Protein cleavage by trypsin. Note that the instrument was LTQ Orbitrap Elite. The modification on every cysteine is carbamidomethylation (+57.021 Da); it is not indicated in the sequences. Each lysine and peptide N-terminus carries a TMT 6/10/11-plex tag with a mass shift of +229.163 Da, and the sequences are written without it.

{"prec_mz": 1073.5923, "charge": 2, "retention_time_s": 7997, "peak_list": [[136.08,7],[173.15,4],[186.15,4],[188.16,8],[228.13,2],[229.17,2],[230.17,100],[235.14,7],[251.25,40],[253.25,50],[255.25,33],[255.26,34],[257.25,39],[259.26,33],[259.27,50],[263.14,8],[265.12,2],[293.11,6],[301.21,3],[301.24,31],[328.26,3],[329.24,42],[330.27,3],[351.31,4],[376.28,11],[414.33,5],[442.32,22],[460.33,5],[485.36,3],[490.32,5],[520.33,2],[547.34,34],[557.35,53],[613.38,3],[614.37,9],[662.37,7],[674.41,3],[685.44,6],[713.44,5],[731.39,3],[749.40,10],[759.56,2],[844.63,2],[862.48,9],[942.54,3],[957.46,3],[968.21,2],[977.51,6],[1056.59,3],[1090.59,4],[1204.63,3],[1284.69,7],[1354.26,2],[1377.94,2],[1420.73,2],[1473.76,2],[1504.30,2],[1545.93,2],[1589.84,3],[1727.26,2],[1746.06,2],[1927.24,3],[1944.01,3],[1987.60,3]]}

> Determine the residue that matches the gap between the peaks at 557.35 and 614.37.
Gap 57.02: glycine (G), residue mass 57.02.

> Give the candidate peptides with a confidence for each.
VLN(+0.98)GVTQNLDISN(+0.98)GNK
P(correct): 99%

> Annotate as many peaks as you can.
y_1: 376.28
y_2: 490.32
y_3: 547.34
y_4: 662.37
y_5: 749.40
y_6: 862.48
y_7: 977.51
y_8: 1090.59
y_9: 1204.63
y_13: 1589.84
b_1: 329.24
b_2: 442.32
b_3: 557.35
b_4: 614.37
b_5: 713.44
b_7: 942.54
b_8: 1056.59
b_10: 1284.69
y_5-H2O: 731.39
a_1: 301.24
a_2: 414.33
a_5: 685.44
cleaved tag: 230.17